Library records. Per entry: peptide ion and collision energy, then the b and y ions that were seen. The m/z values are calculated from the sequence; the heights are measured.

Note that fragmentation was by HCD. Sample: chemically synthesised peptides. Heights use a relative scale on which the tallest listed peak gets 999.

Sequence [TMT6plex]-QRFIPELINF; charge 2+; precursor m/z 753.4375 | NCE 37
  (166.0863, 90) (y(1)+)
  (280.1292, 110) (y(2)+)
  (436.2712, 50) (b(5)++)
  (500.7925, 999) (b(6)++)
  (514.3299, 40) (b(2)+)
  (557.3345, 569) (b(7)++)
  (613.8766, 210) (b(8)++)
  (661.3983, 60) (b(3)+)
  (670.8980, 200) (b(9)++)
  (774.4824, 160) (b(4)+)
  (1000.5778, 759) (b(6)+)
  (1113.6617, 490) (b(7)+)
  (1226.7458, 80) (b(8)+)

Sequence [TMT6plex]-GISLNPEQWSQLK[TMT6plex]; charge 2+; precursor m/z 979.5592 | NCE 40
  (287.1917, 709) (b(1)+)
  (376.2757, 609) (y(1)+)
  (400.2757, 569) (b(2)+)
  (487.3078, 999) (b(3)+)
  (489.3598, 340) (y(2)+)
  (600.3918, 539) (b(4)+)
  (617.4184, 210) (y(3)+)
  (704.4504, 340) (y(4)+)
  (714.4348, 929) (b(5)+)
  (811.4875, 40) (b(6)+)
  (890.5297, 170) (y(5)+)
  (940.5301, 160) (b(7)+)
  (1018.5883, 70) (y(6)+)
  (1068.5887, 130) (b(8)+)
  (1147.6309, 20) (y(7)+)
  (1244.6836, 120) (y(8)+)
  (1254.6680, 20) (b(9)+)
  (1341.7001, 30) (b(10)+)
  (1358.7266, 30) (y(9)+)

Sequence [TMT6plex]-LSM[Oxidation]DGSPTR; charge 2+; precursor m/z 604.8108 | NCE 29
  (175.1190, 150) (y(1)+)
  (259.1401, 20) (y(5)++)
  (343.2543, 140) (b(1)+)
  (373.2194, 60) (y(3)+)
  (430.2863, 40) (b(2)+)
  (517.2729, 999) (y(5)+)
  (632.2998, 30) (y(6)+)
  (692.3486, 529) (b(4)+)
  (749.3701, 20) (b(5)+)
  (836.4022, 170) (b(6)+)
  (866.3672, 90) (y(8)+)
  (1034.5026, 60) (b(8)+)

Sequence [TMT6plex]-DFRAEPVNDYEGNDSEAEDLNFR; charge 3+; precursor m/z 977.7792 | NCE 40
  (175.1190, 220) (y(1)+)
  (322.1874, 90) (y(2)+)
  (324.6870, 110) (b(3)++)
  (345.1971, 280) (b(1)+)
  (360.2055, 20) (b(4)++)
  (424.7268, 220) (b(5)++)
  (436.2303, 70) (y(3)+)
  (473.2532, 110) (b(6)++)
  (492.2656, 60) (b(2)+)
  (522.7874, 70) (b(7)++)
  (549.3143, 669) (y(4)+)
  (579.8089, 190) (b(8)++)
  (637.3223, 999) (b(9)++)
  (648.3667, 40) (b(3)+)
  (664.3413, 190) (y(5)+)
  (718.8540, 110) (b(10)++)
  (783.3753, 140) (b(11)++)
  (793.3839, 100) (y(6)+)
  (811.8860, 60) (b(12)++)
  (848.4464, 130) (b(5)+)
  (864.4210, 260) (y(7)+)
  (868.9075, 50) (b(13)++)
  (926.4210, 120) (b(14)++)
  (945.4991, 20) (b(6)+)
  (969.9370, 40) (b(15)++)
  (993.4636, 90) (y(8)+)
  (1034.4583, 30) (b(16)++)
  (1044.5675, 50) (b(7)+)
  (1080.4956, 360) (y(9)+)
  (1134.4982, 10) (b(18)++)
  (1158.6105, 40) (b(8)+)
  (1192.0116, 20) (b(19)++)
  (1195.5226, 100) (y(10)+)
  (1273.6375, 150) (b(9)+)
  (1294.0702, 40) (y(22)++)
  (1309.5656, 50) (y(11)+)
  (1366.5869, 150) (y(12)+)
  (1495.6295, 50) (y(13)+)
  (1658.6929, 50) (y(14)+)

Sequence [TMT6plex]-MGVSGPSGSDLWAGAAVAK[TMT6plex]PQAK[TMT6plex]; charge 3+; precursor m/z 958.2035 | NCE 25
  (376.2757, 330) (y(1)+)
  (517.3006, 190) (b(3)+)
  (550.8632, 220) (y(6)++)
  (600.3975, 130) (y(7)++)
  (604.3326, 140) (b(4)+)
  (635.9160, 90) (y(8)++)
  (661.3541, 90) (b(5)+)
  (672.4242, 819) (y(4)+)
  (699.9453, 130) (y(10)++)
  (735.4639, 170) (y(11)++)
  (885.0455, 230) (y(13)++)
  (1029.6821, 170) (y(5)+)
  (1100.7192, 150) (y(6)+)
  (1101.0931, 999) (b(19)++)
  (1104.5193, 140) (b(10)+)
  (1178.6549, 140) (y(20)++)
  (1217.6034, 190) (b(11)+)
  (1256.6998, 150) (y(22)++)

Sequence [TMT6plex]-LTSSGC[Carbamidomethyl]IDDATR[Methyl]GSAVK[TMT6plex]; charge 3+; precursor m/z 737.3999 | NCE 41
  (343.2543, 639) (b(1)+)
  (376.2757, 629) (y(1)+)
  (430.7794, 50) (y(6)++)
  (444.3019, 310) (b(2)+)
  (475.3441, 230) (y(2)+)
  (481.3032, 30) (y(7)++)
  (516.8218, 999) (y(8)++)
  (531.3340, 190) (b(3)+)
  (546.3813, 190) (y(3)+)
  (574.3353, 669) (y(9)++)
  (618.3660, 170) (b(4)+)
  (631.8488, 30) (y(10)++)
  (633.4133, 210) (y(4)+)
  (675.3875, 270) (b(5)+)
  (688.3907, 40) (y(11)++)
  (690.4348, 669) (y(5)+)
  (796.9168, 80) (y(13)++)
  (832.9092, 30) (b(14)++)
  (835.4181, 430) (b(6)+)
  (840.4329, 60) (y(14)++)
  (868.4277, 50) (b(15)++)
  (883.9489, 90) (y(15)++)
  (917.9620, 30) (b(16)++)
  (934.4727, 260) (y(16)++)
  (948.5022, 50) (b(7)+)
  (1032.6364, 40) (y(8)+)
  (1063.5292, 210) (b(8)+)
  (1147.6632, 50) (y(9)+)
  (1178.5560, 250) (b(9)+)
  (1249.5931, 50) (b(10)+)
  (1350.6409, 50) (b(11)+)

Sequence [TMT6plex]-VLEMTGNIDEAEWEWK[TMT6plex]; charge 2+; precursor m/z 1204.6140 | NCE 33
  (329.2386, 999) (b(1)+)
  (376.2757, 829) (y(1)+)
  (442.3227, 539) (b(2)+)
  (562.3550, 959) (y(2)+)
  (571.3653, 949) (b(3)+)
  (691.3976, 450) (y(3)+)
  (702.4058, 460) (b(4)+)
  (803.4534, 320) (b(5)+)
  (860.4749, 110) (b(6)+)
  (877.4769, 579) (y(4)+)
  (974.5178, 330) (b(7)+)
  (1006.5195, 260) (y(5)+)
  (1077.5566, 280) (y(6)+)
  (1087.6019, 110) (b(8)+)
  (1202.6288, 360) (b(9)+)
  (1206.5992, 260) (y(7)+)
  (1321.6262, 100) (y(8)+)
  (1331.6714, 120) (b(10)+)
  (1531.7511, 140) (b(12)+)

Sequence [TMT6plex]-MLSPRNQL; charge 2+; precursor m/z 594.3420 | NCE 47
  (132.1019, 60) (y(1)+)
  (260.1605, 20) (y(2)+)
  (361.2107, 759) (b(1)+)
  (374.2034, 40) (y(3)+)
  (407.7440, 140) (b(5)++)
  (464.7654, 40) (b(6)++)
  (474.2948, 679) (b(2)+)
  (528.7947, 10) (b(7)++)
  (530.3045, 20) (y(4)+)
  (561.3268, 999) (b(3)+)
  (627.3573, 190) (y(5)+)
  (658.3796, 40) (b(4)+)
  (714.3893, 170) (y(6)+)
  (814.4807, 20) (b(5)+)
  (827.4734, 90) (y(7)+)